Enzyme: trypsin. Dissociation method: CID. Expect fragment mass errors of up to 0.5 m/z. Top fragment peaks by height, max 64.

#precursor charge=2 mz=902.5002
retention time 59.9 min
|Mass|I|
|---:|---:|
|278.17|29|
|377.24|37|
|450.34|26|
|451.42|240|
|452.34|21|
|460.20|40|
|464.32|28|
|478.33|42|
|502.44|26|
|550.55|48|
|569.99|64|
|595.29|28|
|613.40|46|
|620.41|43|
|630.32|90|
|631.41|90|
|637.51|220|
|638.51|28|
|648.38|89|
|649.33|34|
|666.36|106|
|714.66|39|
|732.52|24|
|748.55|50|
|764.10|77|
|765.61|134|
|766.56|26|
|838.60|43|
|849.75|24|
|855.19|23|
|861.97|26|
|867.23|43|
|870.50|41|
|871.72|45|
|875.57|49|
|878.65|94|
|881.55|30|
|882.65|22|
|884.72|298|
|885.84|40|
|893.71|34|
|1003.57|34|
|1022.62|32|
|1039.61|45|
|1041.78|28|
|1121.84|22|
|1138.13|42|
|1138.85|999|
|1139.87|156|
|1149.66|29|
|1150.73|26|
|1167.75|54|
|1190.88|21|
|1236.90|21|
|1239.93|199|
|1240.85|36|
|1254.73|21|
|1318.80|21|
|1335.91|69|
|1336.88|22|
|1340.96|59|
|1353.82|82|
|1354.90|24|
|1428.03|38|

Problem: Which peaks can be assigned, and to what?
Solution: 451.42: y1, 550.55: y2, 637.51: y3, 765.61: y4, 878.65: y5, 1041.78: y6, 1138.85: y7, 569.99: y7++, 1239.93: y8, 1340.96: y9, 1428.03: y10, 714.66: y10++, 764.10: y11++, 278.17: b2, 377.24: b3, 464.32: b4, 666.36: b6, 1039.61: b9, 1167.75: b10, 1254.73: b11, 1353.82: b12, 748.55: y4-NH3, 1121.84: y7-NH3, 648.38: b6-H2O, 1022.62: b9-NH3, 1149.66: b10-H2O, 1335.91: b12-H2O, 893.71: precursor-H2O++, 452.34: y1 iso1, 766.56: y4 iso1, 1139.87: y7 iso1, 1240.85: y8 iso1, 1354.90: b12 iso1

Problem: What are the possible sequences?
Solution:
* YNVSTTPYLQSVK(+304.21), 99%

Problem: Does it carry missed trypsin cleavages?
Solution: Missed sites: 0.

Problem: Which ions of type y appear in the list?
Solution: y1, y2, y3, y4, y5, y6, y7, y8, y9, y10 and y11.